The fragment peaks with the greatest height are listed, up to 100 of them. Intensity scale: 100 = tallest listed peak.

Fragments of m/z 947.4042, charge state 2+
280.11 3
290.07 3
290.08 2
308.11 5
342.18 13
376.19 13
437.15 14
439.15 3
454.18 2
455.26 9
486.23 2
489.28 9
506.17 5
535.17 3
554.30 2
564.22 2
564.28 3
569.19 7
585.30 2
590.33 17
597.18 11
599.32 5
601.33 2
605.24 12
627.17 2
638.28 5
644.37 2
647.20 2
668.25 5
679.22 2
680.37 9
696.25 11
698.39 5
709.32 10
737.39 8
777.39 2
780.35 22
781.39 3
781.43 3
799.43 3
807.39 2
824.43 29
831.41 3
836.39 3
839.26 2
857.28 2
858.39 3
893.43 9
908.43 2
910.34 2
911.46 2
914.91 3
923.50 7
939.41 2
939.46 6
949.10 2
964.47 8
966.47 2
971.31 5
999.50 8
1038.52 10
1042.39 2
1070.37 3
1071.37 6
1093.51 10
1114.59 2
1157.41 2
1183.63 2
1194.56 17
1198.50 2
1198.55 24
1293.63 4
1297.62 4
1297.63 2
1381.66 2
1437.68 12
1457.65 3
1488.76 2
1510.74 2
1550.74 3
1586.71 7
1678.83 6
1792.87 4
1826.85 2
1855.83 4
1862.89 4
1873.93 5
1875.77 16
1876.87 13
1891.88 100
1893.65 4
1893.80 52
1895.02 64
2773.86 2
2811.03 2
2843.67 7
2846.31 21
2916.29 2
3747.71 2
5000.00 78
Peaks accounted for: y3 +SNR 376.19, y4 +L 489.28, y5 +T 590.33, y6 +F 737.39, y7 +S 824.43, y8 +V 923.50, y9 +D 1038.52, y10 +C(cam) 1198.55, y11 +V 1297.62, y12 +C(cam) 1457.65, y13 +E 1586.71, b2 +C(cam)F 308.11, b3 +E 437.15, b4 +C(cam) 597.18, b5 +V 696.25, b7 +C(cam)D 971.31, b8 +V 1070.37, b9 +S 1157.41, y14-H2O^2+ 858.39, a2 280.11, a4 569.19, a5 668.25, prec 1893.80, internal-C(cam)VC(cam)D 535.17
Proposed peptide: C(cam)FEC(cam)VC(cam)DVSFTLSNR (0.99)
Chemical formula: C78H120N22O27S3; Monoisotopic mass: 1892.7855 Da; Precursor mass error: +4.4 ppm; Matched intensity: 30%; Cleavages seen: 11 of 14; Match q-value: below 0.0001; Measured neutral mass: 1892.794 Da; Order taken from the database: C1-F2, S13-R15
Further peaks fit a co-eluting peptide: VNQIGSVTEAIAAC(cam)TMAR/2 at m/z 946.47, with b3 342.18, b4 455.26, b6 599.32, y5 638.28, b7 698.39, y6 709.32, y7 780.35, b8 799.43, y8 893.43, y9 964.47, y10 1093.51, b12 1183.63, y11 1194.56, y12 1293.63, y14 1437.68, y16 1678.83, y17 1792.87

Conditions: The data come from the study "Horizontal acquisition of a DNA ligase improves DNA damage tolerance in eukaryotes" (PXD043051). Sample source (organism): Adineta vaga. The sample: material: whole animal soluble protein extract. The enzyme used for digestion was trypsin. The instrument in this experiment was timsTOF Pro.